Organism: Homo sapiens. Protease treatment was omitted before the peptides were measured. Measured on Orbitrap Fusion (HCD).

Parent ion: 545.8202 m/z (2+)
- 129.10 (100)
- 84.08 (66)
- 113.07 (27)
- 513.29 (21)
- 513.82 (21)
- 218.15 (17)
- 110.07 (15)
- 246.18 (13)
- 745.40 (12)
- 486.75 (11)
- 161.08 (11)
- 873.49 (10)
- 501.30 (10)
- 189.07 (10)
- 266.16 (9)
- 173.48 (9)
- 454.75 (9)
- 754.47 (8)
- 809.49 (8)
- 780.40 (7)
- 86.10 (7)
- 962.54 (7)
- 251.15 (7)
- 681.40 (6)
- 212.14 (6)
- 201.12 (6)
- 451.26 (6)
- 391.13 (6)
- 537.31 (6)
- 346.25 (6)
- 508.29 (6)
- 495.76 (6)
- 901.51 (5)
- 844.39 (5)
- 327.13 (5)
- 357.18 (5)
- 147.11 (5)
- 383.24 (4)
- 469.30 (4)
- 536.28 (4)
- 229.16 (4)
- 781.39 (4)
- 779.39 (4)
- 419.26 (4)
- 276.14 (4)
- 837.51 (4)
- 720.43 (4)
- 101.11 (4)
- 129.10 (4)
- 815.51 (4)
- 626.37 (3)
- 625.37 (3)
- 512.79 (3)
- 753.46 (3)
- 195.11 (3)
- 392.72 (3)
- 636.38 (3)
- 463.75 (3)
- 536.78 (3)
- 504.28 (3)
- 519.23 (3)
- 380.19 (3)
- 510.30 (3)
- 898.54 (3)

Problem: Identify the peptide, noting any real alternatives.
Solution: KM(+15.99)QDLLKKA
Match probability: 99%

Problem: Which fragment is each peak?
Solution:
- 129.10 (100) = ?
- 84.08 (66) = immonium K-NH3
- 113.07 (27) = ?
- 513.29 (21) = ?
- 513.82 (21) = p-CH4SO++
- 218.15 (17) = y2
- 110.07 (15) = ?
- 246.18 (13) = ?
- 745.40 (12) = b6
- 486.75 (11) = ?
- 161.08 (11) = ?
- 873.49 (10) = b7
- 501.30 (10) = b8++
- 189.07 (10) = ?
- 266.16 (9) = ?
- 173.48 (9) = ?
- 454.75 (9) = ?
- 754.47 (8) = ?
- 809.49 (8) = b7-CH4SO
- 780.40 (7) = ?
- 86.10 (7) = immonium L/I
- 962.54 (7) = y8
- 251.15 (7) = ?
- 681.40 (6) = b6-CH4SO
- 212.14 (6) = b2-CH4SO
- 201.12 (6) = y2-NH3
- 451.26 (6) = ?
- 391.13 (6) = ?
- 537.31 (6) = p-NH3++
- 346.25 (6) = y3
- 508.29 (6) = ?
- 495.76 (6) = ?
- 901.51 (5) = ?
- 844.39 (5) = ?
- 327.13 (5) = ?
- 357.18 (5) = ?
- 147.11 (5) = ?
- 383.24 (4) = ?
- 469.30 (4) = ?
- 536.28 (4) = ?
- 229.16 (4) = ?
- 781.39 (4) = ?
- 779.39 (4) = ?
- 419.26 (4) = ?
- 276.14 (4) = b2
- 837.51 (4) = ?
- 720.43 (4) = ?
- 101.11 (4) = a1
- 129.10 (4) = ?
- 815.51 (4) = y7
- 626.37 (3) = ?
- 625.37 (3) = ?
- 512.79 (3) = ?
- 753.46 (3) = ?
- 195.11 (3) = ?
- 392.72 (3) = ?
- 636.38 (3) = ?
- 463.75 (3) = ?
- 536.78 (3) = ?
- 504.28 (3) = ?
- 519.23 (3) = b4
- 380.19 (3) = ?
- 510.30 (3) = ?
- 898.54 (3) = y8-CH4SO